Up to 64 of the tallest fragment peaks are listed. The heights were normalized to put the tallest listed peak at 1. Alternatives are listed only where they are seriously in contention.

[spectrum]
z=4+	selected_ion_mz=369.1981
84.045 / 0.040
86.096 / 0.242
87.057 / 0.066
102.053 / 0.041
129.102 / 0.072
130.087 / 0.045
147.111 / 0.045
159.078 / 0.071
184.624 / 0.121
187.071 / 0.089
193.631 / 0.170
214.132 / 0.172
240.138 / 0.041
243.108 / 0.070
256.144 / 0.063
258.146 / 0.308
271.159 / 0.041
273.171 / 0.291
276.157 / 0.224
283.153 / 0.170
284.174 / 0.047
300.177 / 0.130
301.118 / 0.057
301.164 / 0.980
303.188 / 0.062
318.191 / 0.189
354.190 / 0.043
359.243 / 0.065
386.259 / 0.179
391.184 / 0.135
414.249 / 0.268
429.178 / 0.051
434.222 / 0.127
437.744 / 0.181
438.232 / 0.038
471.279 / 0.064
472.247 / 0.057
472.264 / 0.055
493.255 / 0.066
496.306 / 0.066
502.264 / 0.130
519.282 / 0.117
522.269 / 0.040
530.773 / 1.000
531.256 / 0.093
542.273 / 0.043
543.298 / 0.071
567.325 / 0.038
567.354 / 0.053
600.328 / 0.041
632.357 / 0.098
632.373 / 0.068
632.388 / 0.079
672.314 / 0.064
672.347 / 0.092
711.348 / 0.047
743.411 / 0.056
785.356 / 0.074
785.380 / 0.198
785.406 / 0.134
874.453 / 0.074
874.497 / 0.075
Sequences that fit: {"RGSIGENQIKDEK": 0.99}
Molecular formula: C60H104N20O23
Theoretical neutral mass: 1472.7583 Da
Error: +3.4 ppm
Intensity explained: 65%
Cleavages seen: 10 of 12
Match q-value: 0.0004
Order not fixed by the main ion series: R1-G2, N7-Q8
Ions assigned:
- y1, 147.111
- y2, 276.157
- y3, 391.184
- y4, 519.282
- y5, 632.357
- y7, 874.453
- y7(2+), 437.744
- y8(2+), 502.264
- y9(2+), 530.773
- y9(3+), 354.190
- b2, 214.132
- b3, 301.164
- b4, 414.249
- b5, 471.279
- y1-H2O, 129.102
- y1-NH3, 130.087
- y2-H2O, 258.146
- y6-NH3, 743.411
- y8-H2O(2+), 493.255
- b3-H2O, 283.153
- a3, 273.171
- int GE-CO, 159.078
- int GE, 187.071
- int GEN, 301.118
- int GENQ, 429.178
- imm(E-H2O), 84.045
- imm(L/I), 86.096
- imm(N), 87.057

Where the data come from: Sample origin: Homo sapiens. The protease used was trypsin. Instrument for these spectra: TripleTOF 5600.